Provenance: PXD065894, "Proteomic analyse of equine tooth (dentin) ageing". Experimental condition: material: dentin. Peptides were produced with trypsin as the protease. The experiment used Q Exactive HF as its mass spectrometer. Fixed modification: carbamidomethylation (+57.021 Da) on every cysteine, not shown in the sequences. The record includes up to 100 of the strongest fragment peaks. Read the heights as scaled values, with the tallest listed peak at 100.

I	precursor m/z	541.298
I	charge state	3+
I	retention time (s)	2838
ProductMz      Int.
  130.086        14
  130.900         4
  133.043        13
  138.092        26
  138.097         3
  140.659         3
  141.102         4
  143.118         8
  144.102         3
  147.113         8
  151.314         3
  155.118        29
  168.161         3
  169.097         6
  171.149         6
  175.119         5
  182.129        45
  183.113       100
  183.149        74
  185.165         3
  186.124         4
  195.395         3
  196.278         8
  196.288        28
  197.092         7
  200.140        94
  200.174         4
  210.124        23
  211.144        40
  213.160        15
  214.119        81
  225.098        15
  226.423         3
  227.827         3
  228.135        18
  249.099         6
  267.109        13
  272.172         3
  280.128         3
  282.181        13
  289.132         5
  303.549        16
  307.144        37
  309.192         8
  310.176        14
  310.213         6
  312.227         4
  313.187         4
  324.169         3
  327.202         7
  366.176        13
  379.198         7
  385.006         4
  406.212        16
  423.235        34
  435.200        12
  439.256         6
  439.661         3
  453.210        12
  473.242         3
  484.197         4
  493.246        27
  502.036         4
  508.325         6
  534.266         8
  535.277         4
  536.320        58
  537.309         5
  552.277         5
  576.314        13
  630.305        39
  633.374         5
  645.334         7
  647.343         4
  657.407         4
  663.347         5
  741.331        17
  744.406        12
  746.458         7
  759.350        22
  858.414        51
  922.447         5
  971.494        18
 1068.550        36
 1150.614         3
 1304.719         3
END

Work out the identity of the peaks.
[(147.113, "y1 +K"), (307.144, "y2 +C"), (406.212, "y3 +V"), (493.246, "y4 +S"), (630.305, "y5 +H"), (759.350, "y6 +E"), (858.414, "y7 +V"), (971.494, "y8 +I"), (1068.550, "y9 +P"), (228.135, "b2 +QV"), (327.202, "b3 +V"), (130.086, "y1-NH3"), (289.132, "y2-H2O"), (741.331, "y6-H2O"), (210.124, "b2-H2O"), (309.192, "b3-H2O"), (310.176, "b3-NH3"), (423.235, "b4-H2O"), (536.320, "b5-H2O"), (537.309, "b5-NH3"), (633.374, "b6-H2O"), (746.458, "b7-H2O"), (200.140, "a2"), (183.149, "int. LP-CO"), (185.165, "int. IV-CO"), (186.124, "int. VN-CO"), (211.144, "int. LP"), (213.160, "int. IV"), (214.119, "int. VN"), (225.098, "int. HS"), (249.099, "int. EH-H2O"), (267.109, "int. EH"), (310.213, "int. PIV"), (313.187, "int. VVN"), (324.169, "int. HSV"), (366.176, "int. VEH"), (439.256, "int. PIVE"), (453.210, "int. VEHS"), (484.197, "int. HSVC"), (576.314, "int. PIVEH"), (663.347, "int. PIVEHS"), (133.043, "imm C(cam)")]

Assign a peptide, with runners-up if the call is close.
QVVNLPIVEHSVCK
Certainty: 0.99

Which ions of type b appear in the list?
b2 and b3.

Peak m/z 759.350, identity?
m/z: 759.350 | Ion: y6 | Description: the last 6 residues (EHSVCK), charge 1+

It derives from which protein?
Prothrombin (F2, F7BFJ1), residues 524 to 537.